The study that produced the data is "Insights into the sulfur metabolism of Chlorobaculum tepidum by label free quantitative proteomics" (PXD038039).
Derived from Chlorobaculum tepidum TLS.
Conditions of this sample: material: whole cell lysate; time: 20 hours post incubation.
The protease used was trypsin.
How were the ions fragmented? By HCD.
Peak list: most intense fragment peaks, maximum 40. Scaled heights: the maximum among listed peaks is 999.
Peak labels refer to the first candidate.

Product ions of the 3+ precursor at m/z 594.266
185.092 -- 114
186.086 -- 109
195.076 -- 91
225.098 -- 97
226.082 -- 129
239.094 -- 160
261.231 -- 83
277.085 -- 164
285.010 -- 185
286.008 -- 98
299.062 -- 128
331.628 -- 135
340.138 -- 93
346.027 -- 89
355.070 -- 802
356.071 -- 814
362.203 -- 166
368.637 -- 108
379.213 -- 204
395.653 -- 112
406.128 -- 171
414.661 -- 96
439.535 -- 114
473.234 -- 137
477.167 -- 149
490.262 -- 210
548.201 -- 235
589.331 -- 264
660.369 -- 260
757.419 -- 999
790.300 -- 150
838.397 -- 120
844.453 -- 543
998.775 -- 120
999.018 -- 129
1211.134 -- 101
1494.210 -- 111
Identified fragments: internal SP (185.092) | internal AN (186.086) | b2 (277.085) | y3 (362.203) | y7²⁺ (379.213) | b3 (406.128) | y4-NH3 (473.234) | b4 (477.167) | y4 (490.262) | b5 (548.201) | y5 (589.331) | y6 (660.369) | y7 (757.419) | b7 (790.300) | y8 (844.453)
Assignment: M[+15.9949]EEAANQM[+15.9949]SPAVQQSK [99%]
PTMs: oxidation on M1 and oxidation on M8
Formula: C70H117N21O29S2
Theoretical neutral mass: 1779.7767 Da
Share of listed intensity explained: 50%
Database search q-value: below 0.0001
Neutral mass: 1779.776 Da
Order not shown by the fragments: M1-E2, N6-Q7, Q14-K16